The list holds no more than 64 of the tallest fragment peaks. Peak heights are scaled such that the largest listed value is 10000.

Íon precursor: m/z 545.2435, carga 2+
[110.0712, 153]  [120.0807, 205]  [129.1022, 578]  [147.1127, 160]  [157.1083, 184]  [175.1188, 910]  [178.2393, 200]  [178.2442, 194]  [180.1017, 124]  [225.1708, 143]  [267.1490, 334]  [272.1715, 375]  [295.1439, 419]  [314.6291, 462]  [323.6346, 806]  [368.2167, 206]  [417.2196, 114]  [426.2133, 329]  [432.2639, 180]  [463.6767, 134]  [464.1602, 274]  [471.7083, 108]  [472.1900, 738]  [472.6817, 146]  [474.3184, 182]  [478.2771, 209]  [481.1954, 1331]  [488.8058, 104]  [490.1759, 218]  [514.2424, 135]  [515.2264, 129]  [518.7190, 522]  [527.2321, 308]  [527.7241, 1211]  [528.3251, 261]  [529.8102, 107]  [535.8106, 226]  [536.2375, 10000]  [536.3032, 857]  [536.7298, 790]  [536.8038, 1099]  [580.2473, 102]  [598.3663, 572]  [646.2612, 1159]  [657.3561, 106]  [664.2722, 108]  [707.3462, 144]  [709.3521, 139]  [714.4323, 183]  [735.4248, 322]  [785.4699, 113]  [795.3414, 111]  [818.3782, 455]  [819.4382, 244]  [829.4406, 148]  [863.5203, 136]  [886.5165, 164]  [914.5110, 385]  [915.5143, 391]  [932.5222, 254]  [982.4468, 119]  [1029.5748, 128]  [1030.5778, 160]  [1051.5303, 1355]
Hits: not identified
Neutral mass: 1088.472 Da

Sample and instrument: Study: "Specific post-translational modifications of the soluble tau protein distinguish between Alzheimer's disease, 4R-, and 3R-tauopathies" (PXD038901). The sample under study is from Homo sapiens. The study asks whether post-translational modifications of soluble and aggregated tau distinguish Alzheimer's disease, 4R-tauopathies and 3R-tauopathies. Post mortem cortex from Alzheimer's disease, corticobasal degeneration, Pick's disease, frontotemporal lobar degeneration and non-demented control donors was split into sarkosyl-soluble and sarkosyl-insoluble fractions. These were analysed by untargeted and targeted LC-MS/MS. Conditions of this sample: material: post mortem brain cortex. For digestion, trypsin was used. Acquired on Orbitrap Fusion Lumos with HCD.